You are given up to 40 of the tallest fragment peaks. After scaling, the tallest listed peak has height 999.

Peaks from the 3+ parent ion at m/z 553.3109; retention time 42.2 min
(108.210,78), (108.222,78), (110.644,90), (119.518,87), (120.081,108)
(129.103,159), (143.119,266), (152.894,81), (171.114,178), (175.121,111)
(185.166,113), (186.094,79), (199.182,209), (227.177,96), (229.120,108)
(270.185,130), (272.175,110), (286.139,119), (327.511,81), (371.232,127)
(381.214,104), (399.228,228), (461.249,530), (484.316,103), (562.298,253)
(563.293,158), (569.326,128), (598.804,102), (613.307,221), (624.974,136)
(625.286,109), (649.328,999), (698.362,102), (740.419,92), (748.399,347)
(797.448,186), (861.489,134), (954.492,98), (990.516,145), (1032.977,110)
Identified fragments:
ion	m/z
y1	175.12
y5	461.25
y6	562.30
y7	649.33
y8	748.40
y9	861.49
y10	990.52
b2	171.11
b3	270.19
b4	399.23
b6	569.33
b8	797.45
b4-H2O	381.21
a2	143.12
a4	371.23
int. VE	229.12
int. GVE	286.14
Call: GLVELGVEIVSTGGTAR (0.99)
Modified residues: none; Molecular formula: C71H124N20O25; Calculated mass: 1656.9046 Da; Precursor error: +3.7 ppm; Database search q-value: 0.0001; Neutral mass: 1656.911 Da

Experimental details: Sample source (organism): Desulfofundulus sp. TPOSR. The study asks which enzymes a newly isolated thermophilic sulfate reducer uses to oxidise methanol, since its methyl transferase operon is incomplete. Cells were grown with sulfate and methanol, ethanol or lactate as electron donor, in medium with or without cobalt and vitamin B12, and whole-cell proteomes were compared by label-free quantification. Sample conditions: strain: TPOSR (DSM 110707); genome: GCF_011393055.1; material: cells; treatment: lactate (20 mM) as electron donor; time: mid-exponential phase. The protease here was trypsin. Fragment spectra were generated by HCD and measured on Orbitrap Exploris 480.